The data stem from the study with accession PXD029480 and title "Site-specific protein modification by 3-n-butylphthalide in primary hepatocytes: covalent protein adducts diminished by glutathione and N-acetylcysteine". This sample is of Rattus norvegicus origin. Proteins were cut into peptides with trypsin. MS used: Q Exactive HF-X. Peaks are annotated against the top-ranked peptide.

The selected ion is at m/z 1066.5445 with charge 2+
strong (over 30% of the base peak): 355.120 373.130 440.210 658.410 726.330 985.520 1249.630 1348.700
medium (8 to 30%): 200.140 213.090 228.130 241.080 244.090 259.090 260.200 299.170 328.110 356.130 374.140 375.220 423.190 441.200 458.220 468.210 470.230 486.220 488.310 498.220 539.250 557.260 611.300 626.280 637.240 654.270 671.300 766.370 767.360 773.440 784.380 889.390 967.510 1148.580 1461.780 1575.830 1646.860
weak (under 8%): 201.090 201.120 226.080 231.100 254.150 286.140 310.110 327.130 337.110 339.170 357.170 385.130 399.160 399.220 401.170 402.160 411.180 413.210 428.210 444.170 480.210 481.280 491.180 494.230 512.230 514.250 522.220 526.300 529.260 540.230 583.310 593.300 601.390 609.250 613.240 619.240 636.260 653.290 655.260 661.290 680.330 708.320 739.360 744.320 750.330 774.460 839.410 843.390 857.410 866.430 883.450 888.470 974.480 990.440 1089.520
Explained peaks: a2 (231.100), b2-H2O (241.080), b2 (259.090), y2 (260.200), internal DGL (286.140), internal NIA (299.170), b3-H2O (355.120), b3 (373.130), y3 (375.220), b4-H2O (468.210), b4 (486.220), y4 (488.310), internal YPDD (491.180), internal PDDGL (498.220), a5 (529.260), b5-H2O (539.250), b5-NH3 (540.230), b5 (557.260), y5 (601.390), internal PDDGLI (611.300), b6-H2O (653.290), b6-NH3 (654.270), y6 (658.410), b6 (671.300), b7-H2O (766.370), b7-NH3 (767.360), y7 (773.440), b7 (784.380), b8-NH3 (866.430), b8 (883.450), y8 (888.470), y9-H2O (967.510), y9 (985.520), y10 (1148.580), y11 (1249.630), y12 (1348.700), y13 (1461.780), y14 (1575.830), y15 (1646.860)
Call: EENIANIVTYPDDGLIDLK
Estimated probability: 99%
Modifications: none; Chemical formula: C94H150N22O34; Theoretical neutral mass: 2131.0685 Da; Precursor error: +2.8 ppm; Share of listed intensity explained: 63%; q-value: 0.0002; Measured neutral mass: 2131.074 Da